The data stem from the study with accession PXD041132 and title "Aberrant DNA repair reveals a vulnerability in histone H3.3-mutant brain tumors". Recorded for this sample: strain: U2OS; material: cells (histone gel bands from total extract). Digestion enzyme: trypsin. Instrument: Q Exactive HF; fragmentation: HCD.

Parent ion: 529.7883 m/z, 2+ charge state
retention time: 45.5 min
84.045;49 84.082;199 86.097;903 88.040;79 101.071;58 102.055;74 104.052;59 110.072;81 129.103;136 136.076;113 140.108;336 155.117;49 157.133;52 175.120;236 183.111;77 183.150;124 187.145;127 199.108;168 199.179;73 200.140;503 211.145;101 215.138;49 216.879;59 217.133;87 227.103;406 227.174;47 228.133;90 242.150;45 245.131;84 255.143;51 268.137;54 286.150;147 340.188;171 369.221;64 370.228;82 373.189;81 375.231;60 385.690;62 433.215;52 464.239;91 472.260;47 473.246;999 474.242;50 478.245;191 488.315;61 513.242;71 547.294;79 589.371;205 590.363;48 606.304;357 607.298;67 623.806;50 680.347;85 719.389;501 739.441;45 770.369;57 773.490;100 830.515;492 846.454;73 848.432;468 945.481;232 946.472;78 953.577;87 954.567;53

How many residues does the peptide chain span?
A total of 9 residues.

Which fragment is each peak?
y1 +R at 175.120; y4 +ATM at 478.245; y5 +Q at 606.304; y6 +I at 719.389; y7 +E at 848.432; y8 +P at 945.481; y8++ at 473.246; b2 +IP at 211.145; b3 +E at 340.188; y8-H2O++ at 464.239; a2 at 183.150; internal PE-CO at 199.108; internal PE at 227.103; internal IQ at 242.150; E-H2O immonium at 84.045; L/I immonium at 86.097; Q immonium at 101.071; E immonium at 102.055; M immonium at 104.052

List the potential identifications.
IPEIQATMR [high]

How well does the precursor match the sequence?
m/z (calc) = 529.7868; error = +2.9 ppm.